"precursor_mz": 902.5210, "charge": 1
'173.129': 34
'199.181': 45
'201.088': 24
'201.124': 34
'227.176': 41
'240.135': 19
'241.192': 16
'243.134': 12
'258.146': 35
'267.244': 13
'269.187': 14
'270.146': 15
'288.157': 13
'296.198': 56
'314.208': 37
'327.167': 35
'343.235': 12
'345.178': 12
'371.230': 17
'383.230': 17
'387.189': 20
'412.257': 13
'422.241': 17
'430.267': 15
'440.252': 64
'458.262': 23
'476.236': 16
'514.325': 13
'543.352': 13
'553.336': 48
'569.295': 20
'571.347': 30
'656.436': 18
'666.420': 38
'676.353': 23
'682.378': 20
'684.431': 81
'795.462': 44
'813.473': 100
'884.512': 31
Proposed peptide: LLSLSGLEA, probability 65%; alternatively LSLSGLLEA, probability 30%
Different peptides fit this precursor.
Assignments for the leading candidate: LS-CO internal 173.129, a(2) 199.181, y(2)-H2O 201.088, LS internal 201.124, b(2) 227.176, LSG-H2O internal 240.135, LE internal 243.134, LSG internal 258.146, SLS-H2O internal 270.146, SLS internal 288.157, b(3) 314.208, SLSG internal 345.178, LSGL internal 371.230, SGLE internal 387.189, y(5) 476.236, b(5) 514.325, a(6) 543.352, b(6)-H2O 553.336, b(6) 571.347, a(7) 656.436, b(7)-H2O 666.420, y(7) 676.353, b(7) 684.431, b(8)-H2O 795.462, b(8) 813.473, precursor-H2O 884.512

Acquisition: Biological source: Homo sapiens. The peptides went into the measurement without being digested by a protease. Mass spectrometer used: Orbitrap Fusion.